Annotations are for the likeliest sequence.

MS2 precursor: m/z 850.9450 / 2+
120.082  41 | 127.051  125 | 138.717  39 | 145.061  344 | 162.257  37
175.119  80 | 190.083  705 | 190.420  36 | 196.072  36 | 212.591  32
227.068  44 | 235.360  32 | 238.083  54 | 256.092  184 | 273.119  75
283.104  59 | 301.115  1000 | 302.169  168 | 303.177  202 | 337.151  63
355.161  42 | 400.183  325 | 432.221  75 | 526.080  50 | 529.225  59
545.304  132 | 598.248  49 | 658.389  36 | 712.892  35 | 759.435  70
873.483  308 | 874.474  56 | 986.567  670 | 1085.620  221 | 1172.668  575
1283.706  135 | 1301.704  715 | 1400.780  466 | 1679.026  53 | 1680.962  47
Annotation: y1 +R at 175.119 | y3 +GA at 303.177 | y4 +E at 432.221 | y5 +I at 545.304 | y6 +I at 658.389 | y7 +T at 759.435 | y8 +N at 873.483 | y9 +I at 986.567 | y10 +V at 1085.620 | y11 +S at 1172.668 | y12 +E at 1301.704 | y13 +V at 1400.780 | b2 +[Carbamidomethyl]-DQ at 301.115 | b3 +V at 400.183 | b4 +E at 529.225 | y12-H2O at 1283.706 | b2-H2O at 283.104 | b5-H2O at 598.248 | a1 at 145.061 | a2 at 273.119
Ranked matches:
1. [Carbamidomethyl]-DQVESVINTIIEGAR (0.40)
2. D[Carbamidomethyl]QVESVINTIIEGAR (0.30)
Positional isomers that this scan does not fully resolve.

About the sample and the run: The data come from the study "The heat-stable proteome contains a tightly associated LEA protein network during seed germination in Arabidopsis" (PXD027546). Derived from Arabidopsis thaliana. The sample: strain: Col-0; genotype: wild type; extract: heat-stable protein fraction. Digested with trypsin. Instrument: Q Exactive HF (fragmentation by HCD).